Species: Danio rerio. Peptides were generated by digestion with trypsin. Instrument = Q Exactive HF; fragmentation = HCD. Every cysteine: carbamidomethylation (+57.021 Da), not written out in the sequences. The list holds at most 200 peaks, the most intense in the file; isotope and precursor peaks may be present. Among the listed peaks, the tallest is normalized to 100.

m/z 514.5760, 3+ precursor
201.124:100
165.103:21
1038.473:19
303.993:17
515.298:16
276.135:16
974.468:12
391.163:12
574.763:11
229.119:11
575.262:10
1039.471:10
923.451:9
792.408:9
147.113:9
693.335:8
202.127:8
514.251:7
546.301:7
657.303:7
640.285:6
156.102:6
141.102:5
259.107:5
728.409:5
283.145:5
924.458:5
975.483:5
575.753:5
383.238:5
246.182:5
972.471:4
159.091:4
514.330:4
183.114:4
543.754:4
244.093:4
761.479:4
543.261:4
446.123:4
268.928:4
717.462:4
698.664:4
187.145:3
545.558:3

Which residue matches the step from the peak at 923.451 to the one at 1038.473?
Gap of 115.022 observed, consistent with residue mass 115.027 for aspartate (D).

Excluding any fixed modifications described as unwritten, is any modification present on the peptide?
Yes. Modification list: oxidation on M8.

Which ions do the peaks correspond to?
147.113 y1 +K; 246.182 y2 +V; 383.238 y3 +H; 546.301 y4 +Y; 693.335 y5 +M[+15.9949]; 792.408 y6 +V; 923.451 y7 +M; 1038.473 y8 +D; 657.303 y10 2+ +FQ; 229.119 b2 +DI; 728.409 y6-CH4SO; 574.763 y9-H2O 2+; 201.124 a2; 244.093 QD internal; 276.135 FQ internal; 391.163 FQD internal; 202.127 a2 isotope; 575.262 y9-H2O 2+ isotope; 924.458 y7 isotope; 1039.471 y8 isotope

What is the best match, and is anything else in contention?
DIFQDMVM[+15.9949]YHVK
Certainty: 99%
Other possibilities: none close

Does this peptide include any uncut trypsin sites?
It has none.

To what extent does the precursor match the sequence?
Calculation gives m/z 514.5758, hence an error of +0.5 ppm.

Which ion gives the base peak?
m/z 201.124, ion a2, the first 2 residues (DI), charge 1+, minus CO.